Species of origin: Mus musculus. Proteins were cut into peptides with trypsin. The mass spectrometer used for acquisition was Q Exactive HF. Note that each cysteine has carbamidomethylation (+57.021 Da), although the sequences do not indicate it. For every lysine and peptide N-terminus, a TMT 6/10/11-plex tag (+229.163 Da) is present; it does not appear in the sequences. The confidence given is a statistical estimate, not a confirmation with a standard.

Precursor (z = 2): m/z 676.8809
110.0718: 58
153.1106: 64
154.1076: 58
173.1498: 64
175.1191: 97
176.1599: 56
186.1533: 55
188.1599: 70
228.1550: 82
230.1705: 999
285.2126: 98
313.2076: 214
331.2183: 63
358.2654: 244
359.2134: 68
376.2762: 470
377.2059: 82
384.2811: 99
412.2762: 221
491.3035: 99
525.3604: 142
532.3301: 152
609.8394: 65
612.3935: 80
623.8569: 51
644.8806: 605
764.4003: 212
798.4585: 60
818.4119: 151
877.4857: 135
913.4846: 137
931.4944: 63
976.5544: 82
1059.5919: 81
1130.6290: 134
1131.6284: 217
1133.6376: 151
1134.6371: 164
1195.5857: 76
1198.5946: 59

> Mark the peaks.
y1 = 376.28, y2 = 491.30, y5 = 764.40, y6 = 877.49, y7 = 976.55, b1 = 377.21, y1-H2O = 358.27, b2-CH4SO = 412.28, b3-CH4SO = 525.36, b4-CH4SO = 612.39, b6-CH4SO = 798.46, b7-CH4SO = 913.48, parent-CH4SO++ = 644.88, whole tag = 230.17

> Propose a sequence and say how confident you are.
M[Oxidation]VLSGEDK [99%]

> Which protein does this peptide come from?
Hemoglobin subunit alpha (Hba, P01942), residues 1 to 8; number of other genes with the same peptide: 7.

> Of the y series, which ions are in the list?
y1, y2, y5, y6 and y7.

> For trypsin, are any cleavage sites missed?
The peptide contains none.

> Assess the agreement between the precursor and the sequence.
The calculated value is m/z 676.8784, and the resulting error is +3.7 ppm.